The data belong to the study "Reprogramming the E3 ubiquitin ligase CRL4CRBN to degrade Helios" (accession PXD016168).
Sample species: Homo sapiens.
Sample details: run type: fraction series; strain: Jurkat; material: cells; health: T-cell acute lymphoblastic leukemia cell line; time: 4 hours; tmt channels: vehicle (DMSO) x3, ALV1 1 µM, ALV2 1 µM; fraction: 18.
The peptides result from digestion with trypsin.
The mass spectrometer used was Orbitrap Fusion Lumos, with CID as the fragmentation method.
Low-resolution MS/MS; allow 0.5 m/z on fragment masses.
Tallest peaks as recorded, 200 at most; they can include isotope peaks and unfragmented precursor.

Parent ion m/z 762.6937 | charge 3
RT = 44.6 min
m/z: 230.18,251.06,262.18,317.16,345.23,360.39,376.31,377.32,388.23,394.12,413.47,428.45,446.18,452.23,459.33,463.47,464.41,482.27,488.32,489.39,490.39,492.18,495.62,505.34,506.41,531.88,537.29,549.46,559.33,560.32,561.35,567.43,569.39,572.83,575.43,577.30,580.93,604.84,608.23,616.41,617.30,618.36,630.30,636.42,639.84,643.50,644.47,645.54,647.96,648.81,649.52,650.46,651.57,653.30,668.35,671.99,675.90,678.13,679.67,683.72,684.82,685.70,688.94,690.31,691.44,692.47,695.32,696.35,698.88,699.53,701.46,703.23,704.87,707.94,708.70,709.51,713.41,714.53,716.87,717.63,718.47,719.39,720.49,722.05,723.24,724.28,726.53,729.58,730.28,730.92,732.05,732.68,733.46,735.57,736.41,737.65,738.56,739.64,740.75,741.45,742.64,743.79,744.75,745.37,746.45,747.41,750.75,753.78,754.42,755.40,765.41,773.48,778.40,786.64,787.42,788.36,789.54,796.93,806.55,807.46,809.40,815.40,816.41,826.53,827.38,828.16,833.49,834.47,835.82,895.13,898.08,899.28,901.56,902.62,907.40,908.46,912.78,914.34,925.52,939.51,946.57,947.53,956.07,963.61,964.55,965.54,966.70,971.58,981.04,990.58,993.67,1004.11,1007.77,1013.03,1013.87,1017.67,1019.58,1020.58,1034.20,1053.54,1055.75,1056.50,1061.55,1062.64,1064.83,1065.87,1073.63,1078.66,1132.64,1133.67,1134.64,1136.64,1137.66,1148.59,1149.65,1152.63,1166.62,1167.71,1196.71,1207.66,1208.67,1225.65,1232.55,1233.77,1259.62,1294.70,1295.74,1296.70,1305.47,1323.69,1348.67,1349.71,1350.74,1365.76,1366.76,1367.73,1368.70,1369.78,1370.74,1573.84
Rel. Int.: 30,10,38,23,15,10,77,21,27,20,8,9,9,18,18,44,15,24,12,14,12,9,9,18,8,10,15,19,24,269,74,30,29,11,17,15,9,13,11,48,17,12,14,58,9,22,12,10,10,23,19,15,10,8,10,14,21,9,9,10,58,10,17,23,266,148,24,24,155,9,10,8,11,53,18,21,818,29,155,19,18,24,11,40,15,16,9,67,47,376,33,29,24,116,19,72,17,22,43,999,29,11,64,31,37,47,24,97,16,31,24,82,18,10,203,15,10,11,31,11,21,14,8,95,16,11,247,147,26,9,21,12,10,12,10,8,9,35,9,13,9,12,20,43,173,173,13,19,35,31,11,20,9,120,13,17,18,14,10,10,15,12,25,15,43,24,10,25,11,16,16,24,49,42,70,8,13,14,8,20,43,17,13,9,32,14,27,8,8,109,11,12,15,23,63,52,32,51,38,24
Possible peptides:
#1 (tmt)-DFGSEPQM(ox)ADHLPPQESR (prob. 99%)
Mods: a TMT 6/10/11-plex tag on the N-terminus and oxidation on M8; Molecular formula: C94[13C]4H149N26[15N]O34S; Matched intensity: 27%; Bonds covered: 11 of 17; Protein: YLP motif-containing protein 1 (YLPM1, P49750); Position in protein: 1478-1495; Protein's organism: Homo sapiens; Neutral mass: 2285.059 Da; Stretches of unproven order: D1-F2, G3-S4, P6-Q7, P14-E16, S17-R18
Fragment annotation: y2+ at 262.18; y5+ at 616.41; y5+ isotope at 617.30; b4+ at 636.42; y6+ at 713.41; y6+ isotope at 714.53; b11++ at 730.92; b5-H2O+ at 747.41; b5+ at 765.41; b12++ at 787.42; y7+ at 826.53; y7+ isotope at 827.38; y16++ at 898.08; y8+ at 963.61; b7+ at 990.58; b16++ at 1013.03; y9+ at 1078.66; b8+ at 1137.66; y10+ at 1149.65; b9+ at 1208.67; b10+ at 1323.69; b12+ at 1573.84